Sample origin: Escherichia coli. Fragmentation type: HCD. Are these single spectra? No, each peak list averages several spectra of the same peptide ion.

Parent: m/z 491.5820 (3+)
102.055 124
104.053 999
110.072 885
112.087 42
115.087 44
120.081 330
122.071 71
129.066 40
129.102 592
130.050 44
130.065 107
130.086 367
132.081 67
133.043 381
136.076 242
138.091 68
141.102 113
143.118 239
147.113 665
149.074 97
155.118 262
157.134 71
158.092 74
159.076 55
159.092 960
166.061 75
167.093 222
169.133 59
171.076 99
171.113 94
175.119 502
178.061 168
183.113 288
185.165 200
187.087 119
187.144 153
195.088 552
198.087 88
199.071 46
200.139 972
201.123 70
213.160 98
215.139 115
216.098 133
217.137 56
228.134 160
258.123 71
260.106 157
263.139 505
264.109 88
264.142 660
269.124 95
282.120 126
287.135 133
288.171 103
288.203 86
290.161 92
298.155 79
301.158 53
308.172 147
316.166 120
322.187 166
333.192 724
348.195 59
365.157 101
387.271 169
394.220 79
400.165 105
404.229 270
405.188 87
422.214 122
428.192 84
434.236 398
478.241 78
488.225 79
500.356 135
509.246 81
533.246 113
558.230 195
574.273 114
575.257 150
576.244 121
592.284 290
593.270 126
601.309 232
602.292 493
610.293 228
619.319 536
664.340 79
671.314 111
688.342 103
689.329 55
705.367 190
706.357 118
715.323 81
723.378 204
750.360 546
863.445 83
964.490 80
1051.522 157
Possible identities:
- NLGHSTIMQSAWK	99%
PTMs: none; Formula: C64H101N19O19S; Calculated mass: 1471.7242 Da; Intensity explained: 62%; Bond coverage: 9 of 12; Protein match: Carbonic anhydrase 2 (can, P61517); Organism: Escherichia coli
Identified fragments:
y(1)	147.11
y(2)	333.19
y(3)	404.23
y(5)	619.32
y(6)	750.36
y(7)	863.45
y(8)	964.49
y(9)	1051.52
b(2)	228.13
b(4)	422.21
b(5)	509.25
b(6)	610.29
b(7)	723.38
y(1)-H2O	129.10
y(1)-NH3	130.09
y(2)-NH3	316.17
y(5)-H2O	601.31
y(5)-NH3	602.29
y(5)-H2O^2	301.16
b(4)-NH3	405.19
b(6)-H2O	592.28
b(6)-NH3	593.27
b(7)-H2O	705.37
b(7)-NH3	706.36
a(2)	200.14
a(4)	394.22
int(LG-CO)	143.12
int(SA)	159.08
int(GH-CO)	167.09
int(LG)	171.11
int(TI-CO)	187.14
int(GH)	195.09
int(QS-H2O)	198.09
int(TI)	215.14
int(QS)	216.10
int(AW)	258.12
int(MQ)	260.11
int(GHS-H2O)	264.11
int(QSA-H2O)	269.12
int(GHS)	282.12
int(QSA)	287.14
int(LGH)	308.17
imm(M)	104.05
imm(H)	110.07
imm(W)	159.09